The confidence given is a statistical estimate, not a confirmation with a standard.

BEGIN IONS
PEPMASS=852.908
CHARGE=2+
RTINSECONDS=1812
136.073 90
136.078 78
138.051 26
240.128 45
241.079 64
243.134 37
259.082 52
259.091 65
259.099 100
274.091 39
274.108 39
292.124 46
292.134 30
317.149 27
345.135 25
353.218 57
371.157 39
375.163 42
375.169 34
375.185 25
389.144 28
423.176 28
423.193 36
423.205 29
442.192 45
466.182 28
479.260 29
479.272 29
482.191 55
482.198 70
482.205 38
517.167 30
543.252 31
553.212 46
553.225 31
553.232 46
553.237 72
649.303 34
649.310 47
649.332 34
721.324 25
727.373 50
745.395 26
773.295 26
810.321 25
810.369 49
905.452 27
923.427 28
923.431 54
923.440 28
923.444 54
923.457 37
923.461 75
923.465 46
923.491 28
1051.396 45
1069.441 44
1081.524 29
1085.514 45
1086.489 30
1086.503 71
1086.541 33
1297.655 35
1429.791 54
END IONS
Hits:
- EPSADAPAALYQTIEE (confidence 0.60)
- none of these (confidence 0.40)
Observed mass: 1703.801 Da
Fragment matches: 810.369 b9, 923.444 b10, 1086.503 b11, 259.091 y2-H2O, 482.191 b5-H2O, 553.225 b6-H2O, 721.324 b8-H2O, 905.452 b10-H2O, 1297.655 b13-H2O, 136.078 immonium Y

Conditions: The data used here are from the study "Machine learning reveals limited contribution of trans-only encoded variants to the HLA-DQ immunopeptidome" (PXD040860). The sample was sourced from Homo sapiens. The sample: run type: fraction series; strain: IHW09075; material: HLA-homozygous B lymphoblastoid cells; medium: RPMI with 15% fetal bovine serum and sodium pyruvate; extract: HLA-DQ-bound peptides (SPVL3 antibody affinity eluate); fraction: RP-HPLC fraction 22. Sample preparation did not include digestion with a protease. Data acquired on TripleTOF 5600.